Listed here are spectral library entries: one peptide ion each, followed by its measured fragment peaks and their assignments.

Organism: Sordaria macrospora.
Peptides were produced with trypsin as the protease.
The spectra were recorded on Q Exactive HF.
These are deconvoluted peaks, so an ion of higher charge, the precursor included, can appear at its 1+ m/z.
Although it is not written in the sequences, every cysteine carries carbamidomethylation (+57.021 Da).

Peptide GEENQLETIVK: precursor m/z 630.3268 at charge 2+
Peak: 96.045 / 8
Peak: 101.072 / 17 immonium Q
Peak: 102.056 / 51 immonium E
Peak: 110.072 / 7
Peak: 120.081 / 17
Peak: 124.040 / 13
Peak: 129.067 / 4
Peak: 129.103 / 46 y1-H2O
Peak: 130.050 / 7
Peak: 130.087 / 50 y1-NH3
Peak: 136.076 / 12
Peak: 141.066 / 72
Peak: 141.103 / 11
Peak: 143.118 / 73
Peak: 147.113 / 97 y1
Peak: 159.077 / 99 a2
Peak: 159.091 / 4
Peak: 159.113 / 6
Peak: 169.097 / 9
Peak: 170.044 / 5
Peak: 171.113 / 32
Peak: 175.120 / 10
Peak: 181.061 / 7
Peak: 186.125 / 48
Peak: 187.072 / 100 b2
Peak: 187.145 / 10 int. TI-CO
Peak: 197.129 / 6 int. TI-H2O
Peak: 209.056 / 5
Peak: 210.026 / 11
Peak: 213.087 / 8 int. ET-H2O
Peak: 214.119 / 9
Peak: 215.139 / 14 int. TI
Peak: 226.083 / 30 int. EN-H2O
Peak: 228.171 / 6 y2-H2O
Peak: 231.098 / 8 int. ET
Peak: 241.082 / 11 int. EE-H2O
Peak: 243.109 / 16 int. NQ
Peak: 243.135 / 8 int. LE
Peak: 244.092 / 11 int. EN
Peak: 246.182 / 58 y2
Peak: 259.093 / 7 int. EE
Peak: 283.144 / 7
Peak: 298.104 / 7 b3-H2O
Peak: 300.156 / 7
Peak: 305.182 / 6
Peak: 316.115 / 6 b3
Peak: 326.175 / 12
Peak: 337.114 / 8
Peak: 344.183 / 13 int. LET
Peak: 354.140 / 16
Peak: 359.265 / 14 y3
Peak: 412.147 / 7 b4-H2O
Peak: 422.204 / 6
Peak: 460.313 / 44 y4
Peak: 541.192 / 7 b5-NH3
Peak: 571.342 / 8 y5-H2O
Peak: 589.357 / 41 y5
Peak: 617.209 / 13
Peak: 702.441 / 46 y6
Peak: 813.471 / 8 y7-NH3
Peak: 830.492 / 9
Peak: 831.339 / 7
Peak: 944.551 / 14 y8
Peak: 1073.573 / 6
Match probability: 0.99

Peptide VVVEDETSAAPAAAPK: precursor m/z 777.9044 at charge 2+
Peak: 129.103 / 15 y1-H2O
Peak: 147.113 / 6 y1
Peak: 162.472 / 3
Peak: 169.098 / 5 int. AP
Peak: 171.150 / 100 a2
Peak: 186.649 / 4
Peak: 199.145 / 95 b2
Peak: 201.124 / 17 int. VE-CO
Peak: 226.153 / 4 y2-H2O
Peak: 229.119 / 26 int. VE
Peak: 240.135 / 13 int. AAP
Peak: 244.167 / 38 y2
Peak: 253.190 / 4
Peak: 260.035 / 3
Peak: 298.213 / 15 b3
Peak: 311.171 / 8 int. AAPA
Peak: 315.204 / 17 y3
Peak: 330.221 / 4
Peak: 344.146 / 8 int. VED
Peak: 346.126 / 6 int. DET
Peak: 473.188 / 4 int. VEDE
Peak: 535.277 / 3
Peak: 554.331 / 41 y6
Peak: 625.371 / 14 y7
Peak: 696.403 / 15 y8
Peak: 726.842 / 3
Peak: 783.436 / 19 y9
Peak: 884.485 / 20 y10
Peak: 1014.509 / 3
Peak: 1128.553 / 4 y12
Peak: 1257.582 / 6 y13
Peak: 1356.661 / 4 y14
Peak: 1600.652 / 6
Peak: 3197.400 / 8
Match probability: 0.99

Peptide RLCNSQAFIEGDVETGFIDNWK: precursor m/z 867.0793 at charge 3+
Peak: 187.108 / 8
Peak: 191.120 / 8
Peak: 201.124 / 6 int. VE-CO
Peak: 202.083 / 6 int. NS
Peak: 213.087 / 7
Peak: 215.139 / 18 int. IE-CO
Peak: 216.097 / 6 int. SQ
Peak: 219.115 / 6
Peak: 229.119 / 24 int. VE
Peak: 233.166 / 34 int. FI-CO
Peak: 243.135 / 32 int. IE
Peak: 246.128 / 5 int. LC-CO
Peak: 261.159 / 10 int. FI
Peak: 272.125 / 6 int. GDV
Peak: 274.122 / 28 int. LC
Peak: 284.088 / 24 int. EGD-H2O
Peak: 286.155 / 7
Peak: 302.098 / 9 int. EGD
Peak: 306.147 / 8 int. TGF
Peak: 330.135 / 6
Peak: 333.193 / 22 y2
Peak: 343.163 / 5 int. IDN
Peak: 355.161 / 5
Peak: 388.161 / 5 int. LCN
Peak: 389.179 / 5
Peak: 401.169 / 20 int. EGDV
Peak: 415.185 / 17
Peak: 430.224 / 6 b3
Peak: 447.234 / 31 y3
Peak: 514.249 / 8
Peak: 544.263 / 6 b4
Peak: 545.236 / 5 y4-NH3
Peak: 562.259 / 45 y4
Peak: 603.339 / 10
Peak: 675.344 / 30 y5
Peak: 759.356 / 28 b6
Peak: 765.382 / 6
Peak: 775.727 / 5
Peak: 802.390 / 9
Peak: 822.409 / 8 y6
Peak: 830.393 / 97 b7
Peak: 879.435 / 56 y7
Peak: 949.461 / 9 a8
Peak: 977.459 / 100 b8
Peak: 980.481 / 40 y8
Peak: 1062.555 / 8 a9
Peak: 1077.505 / 5
Peak: 1090.542 / 21 b9
Peak: 1091.532 / 23
Peak: 1092.514 / 7
Peak: 1109.523 / 27 y9
Peak: 1136.593 / 9
Peak: 1219.584 / 27 b10
Peak: 1380.639 / 7 y12
Peak: 1391.633 / 14 b12
Peak: 1556.351 / 9
Peak: 1556.872 / 4
Match probability: 0.99

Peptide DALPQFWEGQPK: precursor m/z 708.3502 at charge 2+
Peak: 101.072 / 13 immonium Q
Peak: 115.087 / 39
Peak: 120.082 / 51 immonium F
Peak: 129.103 / 50 y1-H2O
Peak: 129.244 / 9
Peak: 136.076 / 100
Peak: 147.113 / 12 y1
Peak: 159.077 / 50 a2
Peak: 159.091 / 12 immonium W
Peak: 173.130 / 10
Peak: 175.120 / 14
Peak: 181.097 / 13
Peak: 187.072 / 66 b2
Peak: 198.124 / 9 int. PQ-CO
Peak: 201.123 / 10
Peak: 222.343 / 25
Peak: 226.120 / 96 int. PQ
Peak: 226.155 / 14 y2-H2O
Peak: 230.510 / 7
Peak: 244.165 / 65 y2
Peak: 263.140 / 9
Peak: 292.131 / 8
Peak: 311.575 / 7
Peak: 429.247 / 12 y4
Peak: 456.597 / 8
Peak: 558.289 / 7 y5
Peak: 744.359 / 14 y6
Peak: 891.432 / 47 y7
Peak: 1116.543 / 26 y9
Match probability: 0.99